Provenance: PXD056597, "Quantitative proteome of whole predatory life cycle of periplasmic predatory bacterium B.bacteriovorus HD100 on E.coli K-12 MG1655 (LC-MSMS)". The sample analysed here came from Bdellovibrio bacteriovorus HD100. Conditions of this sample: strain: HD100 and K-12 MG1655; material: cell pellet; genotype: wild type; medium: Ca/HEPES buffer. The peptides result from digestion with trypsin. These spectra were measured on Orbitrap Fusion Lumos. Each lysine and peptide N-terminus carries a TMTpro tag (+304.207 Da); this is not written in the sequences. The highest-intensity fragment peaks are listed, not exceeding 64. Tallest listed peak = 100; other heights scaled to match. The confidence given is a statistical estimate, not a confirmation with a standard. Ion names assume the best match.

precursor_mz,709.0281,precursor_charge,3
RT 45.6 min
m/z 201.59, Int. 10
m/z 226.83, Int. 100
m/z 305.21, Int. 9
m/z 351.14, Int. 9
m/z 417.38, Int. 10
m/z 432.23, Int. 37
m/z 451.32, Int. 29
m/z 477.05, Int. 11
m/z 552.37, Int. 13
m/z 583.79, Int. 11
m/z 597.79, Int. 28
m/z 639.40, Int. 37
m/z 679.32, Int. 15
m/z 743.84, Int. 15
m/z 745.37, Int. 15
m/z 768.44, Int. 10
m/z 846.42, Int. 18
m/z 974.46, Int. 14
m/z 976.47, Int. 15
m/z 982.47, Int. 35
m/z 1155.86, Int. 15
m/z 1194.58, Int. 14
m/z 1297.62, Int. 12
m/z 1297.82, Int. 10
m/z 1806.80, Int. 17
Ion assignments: {"y1 +K": 451.32, "y2 +T": 552.37, "y3 +S": 639.40, "y4 +E": 768.44, "b5²⁺": 432.23, "b8 +MAE": 1194.58, "b8²⁺": 597.79, "b9²⁺ +Y": 679.32, "b10²⁺ +E": 743.84, "b5-NH3": 846.42, "cleaved tag": 305.21}
Top candidate: ATRDDMAEYESTK [0.99]
Mods: only the fixed ones; Elemental formula: C77[13C]14H147N19[15N]4O32S; Error: -1.4 ppm; Share of listed intensity explained: 44%; Bonds covered: 6 of 12; Protein match: Lipoprotein (Bd0193, Q6MR99); Protein's organism: Bdellovibrio bacteriovorus; Observed mass: 2124.062 Da; Order not shown by the fragments: A1-D5, M6-E8